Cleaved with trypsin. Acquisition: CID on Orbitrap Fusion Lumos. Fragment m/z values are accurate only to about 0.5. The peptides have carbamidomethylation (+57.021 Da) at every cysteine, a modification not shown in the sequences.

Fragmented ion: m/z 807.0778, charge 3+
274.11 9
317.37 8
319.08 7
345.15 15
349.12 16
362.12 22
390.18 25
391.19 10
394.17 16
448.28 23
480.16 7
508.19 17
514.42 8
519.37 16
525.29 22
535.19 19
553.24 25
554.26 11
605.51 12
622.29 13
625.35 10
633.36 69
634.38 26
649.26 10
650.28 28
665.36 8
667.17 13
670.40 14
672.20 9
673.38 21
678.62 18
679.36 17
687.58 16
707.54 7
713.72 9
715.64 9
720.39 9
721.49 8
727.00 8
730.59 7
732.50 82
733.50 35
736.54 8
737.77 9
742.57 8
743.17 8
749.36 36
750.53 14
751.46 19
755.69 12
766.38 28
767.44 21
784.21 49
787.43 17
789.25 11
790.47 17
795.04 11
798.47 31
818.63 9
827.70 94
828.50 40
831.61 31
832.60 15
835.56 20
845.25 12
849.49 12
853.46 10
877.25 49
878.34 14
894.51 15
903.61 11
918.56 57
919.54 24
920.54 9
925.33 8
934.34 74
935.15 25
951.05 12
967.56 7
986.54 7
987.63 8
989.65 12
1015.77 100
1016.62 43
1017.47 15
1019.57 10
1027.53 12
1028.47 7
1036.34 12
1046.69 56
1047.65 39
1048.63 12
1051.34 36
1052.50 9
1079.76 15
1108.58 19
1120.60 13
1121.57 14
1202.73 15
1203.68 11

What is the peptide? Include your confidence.
1) FGGGAYNVSGGLHGVGASVVNAVSSR [confident, 99%]

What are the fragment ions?
ion	m/z
y3	349.12
y4	448.28
y5	519.37
y6	633.36
y6 2+	317.37
y7	732.50
y8	831.61
y9	918.56
y10	989.65
y11	1046.69
y13	1202.73
y14 2+	670.40
y15 2+	727.00
y16 2+	755.69
y17 2+	784.21
y18 2+	827.70
y19 2+	877.25
y20 2+	934.34
y21 2+	1015.77
y22 2+	1051.34
b4	319.08
b5	390.18
b6	553.24
b8	766.38
b9	853.46
b11	967.56
b15 2+	687.58
b17 2+	751.46
b18 2+	795.04
b21 2+	951.05
b22 2+	986.54
b23 2+	1036.34
b7-H2O	649.26
b7-NH3	650.28
b8-NH3	749.36
a6	525.29
y23 2+ or b24 2+	1079.76
b6 isotope	554.26
y6 isotope	634.38
y7 isotope	733.50
b8-NH3 isotope	750.53
y8 isotope	832.60
y9 isotope	919.54
y11 isotope	1047.65
y13 isotope	1203.68

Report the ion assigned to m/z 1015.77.
m/z 1015.77 is labelled y21 2+, which refers to the last 21 residues (YNVSGGLHGVGASVVNAVSSR), charge 2+.

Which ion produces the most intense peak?
The ion y21 2+ gives the peak at m/z 1015.77; it corresponds to the last 21 residues (YNVSGGLHGVGASVVNAVSSR), charge 2+.